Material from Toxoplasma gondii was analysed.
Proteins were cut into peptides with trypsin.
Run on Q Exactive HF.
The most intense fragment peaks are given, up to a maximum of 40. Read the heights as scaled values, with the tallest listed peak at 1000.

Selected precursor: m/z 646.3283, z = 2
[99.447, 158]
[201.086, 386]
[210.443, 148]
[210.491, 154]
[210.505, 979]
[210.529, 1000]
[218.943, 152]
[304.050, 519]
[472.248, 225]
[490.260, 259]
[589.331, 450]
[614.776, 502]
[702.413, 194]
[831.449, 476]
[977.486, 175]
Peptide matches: {"AEIM(+15.99)EIVQQSK": 0.90}
Molecular formula: C54H94N14O20S
Calculated monoisotopic mass: 1290.6490 Da
Backbone bonds with an ion: 5 of 10
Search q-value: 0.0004
Protein match: Myosin-A (O00934)
Location: 609-619
Peak assignments: {"201.09": "b(2)", "472.25": "y(4)-H2O", "490.26": "y(4)", "589.33": "y(5)", "702.41": "y(6)", "831.45": "y(7)"}